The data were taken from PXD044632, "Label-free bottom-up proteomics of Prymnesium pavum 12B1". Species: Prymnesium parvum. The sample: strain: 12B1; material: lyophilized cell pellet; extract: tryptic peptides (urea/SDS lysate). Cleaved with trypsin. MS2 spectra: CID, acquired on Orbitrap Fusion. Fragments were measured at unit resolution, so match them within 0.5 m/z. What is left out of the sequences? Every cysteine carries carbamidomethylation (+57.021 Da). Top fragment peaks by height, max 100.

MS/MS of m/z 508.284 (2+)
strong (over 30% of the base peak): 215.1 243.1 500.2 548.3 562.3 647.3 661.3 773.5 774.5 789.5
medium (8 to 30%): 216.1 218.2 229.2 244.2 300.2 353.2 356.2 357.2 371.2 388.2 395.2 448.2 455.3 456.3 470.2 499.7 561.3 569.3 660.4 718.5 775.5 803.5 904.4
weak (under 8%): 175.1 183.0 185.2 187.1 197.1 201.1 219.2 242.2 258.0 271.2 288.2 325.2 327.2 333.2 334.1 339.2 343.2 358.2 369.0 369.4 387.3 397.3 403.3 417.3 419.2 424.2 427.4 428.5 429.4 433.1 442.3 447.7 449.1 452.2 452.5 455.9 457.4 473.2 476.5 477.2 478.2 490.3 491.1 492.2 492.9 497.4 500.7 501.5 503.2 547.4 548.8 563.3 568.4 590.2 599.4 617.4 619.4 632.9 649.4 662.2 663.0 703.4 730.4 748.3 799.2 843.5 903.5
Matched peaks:
m/z 218.2: y2+ +AK
m/z 333.2: y3+ +D
m/z 448.2: y4+ +D
m/z 561.3: y5+ +I
m/z 660.4: y6+ +V
m/z 773.5: y7+ +L
m/z 243.1: b2+ +LE
m/z 356.2: b3+ +L
m/z 455.3: b4+ +V
m/z 568.4: b5+ +I
m/z 201.1: y2-NH3+
m/z 215.1: a2+
m/z 500.2: prec-NH3++
Possible identities:
#1 LELVIDDAK, 0.99
Modifications: none; Elemental formula: C45H78N10O16; Monoisotopic mass: 1014.5597 Da; Cleavages seen: 6 of 8; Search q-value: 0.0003; Source protein: thermospermine synthase (AB1Y20_002426, A0AB34JAM2); Protein's organism: Prymnesium parvum; Neutral mass: 1014.553 Da